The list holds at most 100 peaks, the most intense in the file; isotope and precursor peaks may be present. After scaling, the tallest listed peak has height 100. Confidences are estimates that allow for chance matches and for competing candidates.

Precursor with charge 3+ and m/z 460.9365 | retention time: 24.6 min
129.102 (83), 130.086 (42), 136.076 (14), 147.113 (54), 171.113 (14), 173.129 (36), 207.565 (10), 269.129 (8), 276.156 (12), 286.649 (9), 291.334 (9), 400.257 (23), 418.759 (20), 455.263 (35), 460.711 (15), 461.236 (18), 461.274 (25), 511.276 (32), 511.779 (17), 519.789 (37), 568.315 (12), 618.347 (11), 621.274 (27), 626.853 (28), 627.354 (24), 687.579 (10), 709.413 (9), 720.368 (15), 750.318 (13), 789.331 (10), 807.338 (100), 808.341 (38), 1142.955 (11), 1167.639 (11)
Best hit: KKRPLENDGPVK (high, 99%)
Modified residues: none; Molecular formula: C60H105N19O18; Calculated monoisotopic mass: 1379.7885 Da; Backbone bonds with an ion: 6 of 11; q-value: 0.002; Protein: DNA mismatch repair protein Msh3 (MSH3, P20585); Measured neutral mass: 1379.788 Da; Order not shown by the fragments: R3-D8
Annotation: 129.10 is b2^2, 130.09 is y1-NH3, 147.11 is y1, 400.26 is y4, 455.26 is prec-NH3^3, 511.28 is b9-NH3^2, 511.78 is b9-NH3^2 iso1, 519.79 is b9^2, 568.32 is b10^2, 618.35 is y11-NH3^2, 626.85 is y11^2, 627.35 is y11^2 iso1

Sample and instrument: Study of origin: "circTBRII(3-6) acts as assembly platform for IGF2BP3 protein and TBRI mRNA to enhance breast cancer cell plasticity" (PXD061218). The analysed material came from Homo sapiens. Sample details: strain: MDA-MB-231; material: cell lysate; extract: RNA pull-down with biotinylated antisense probe, on-bead tryptic digest. Enzymatic digestion was performed using trypsin. Acquired on Orbitrap Exploris 480 with HCD.